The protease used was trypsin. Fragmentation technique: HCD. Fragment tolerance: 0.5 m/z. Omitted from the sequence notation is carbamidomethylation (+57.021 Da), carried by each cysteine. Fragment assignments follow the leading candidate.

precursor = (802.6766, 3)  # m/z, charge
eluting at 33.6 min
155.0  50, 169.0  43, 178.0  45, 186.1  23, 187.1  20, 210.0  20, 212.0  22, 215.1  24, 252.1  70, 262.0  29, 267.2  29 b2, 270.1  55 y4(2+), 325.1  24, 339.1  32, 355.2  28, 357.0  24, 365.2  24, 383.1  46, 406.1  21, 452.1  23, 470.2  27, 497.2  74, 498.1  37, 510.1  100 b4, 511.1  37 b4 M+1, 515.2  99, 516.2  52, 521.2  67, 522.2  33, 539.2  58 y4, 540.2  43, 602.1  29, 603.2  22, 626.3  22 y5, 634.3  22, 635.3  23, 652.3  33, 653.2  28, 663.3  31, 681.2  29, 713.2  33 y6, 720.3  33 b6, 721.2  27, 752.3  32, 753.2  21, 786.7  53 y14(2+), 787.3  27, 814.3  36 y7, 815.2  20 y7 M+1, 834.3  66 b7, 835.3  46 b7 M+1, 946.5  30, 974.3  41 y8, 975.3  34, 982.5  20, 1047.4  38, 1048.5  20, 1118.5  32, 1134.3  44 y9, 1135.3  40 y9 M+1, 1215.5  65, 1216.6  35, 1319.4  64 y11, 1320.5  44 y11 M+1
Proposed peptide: HEENPINPGVGQCCTSSYSNR
Conf.: almost certain, 99%
Chemical formula: C96H148N32O37S2
Monoisotopic mass: 2405.0125 Da
Precursor error: -1.9 ppm
Share of listed intensity explained: 34%
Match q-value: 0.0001
Measured neutral mass: 2405.008 Da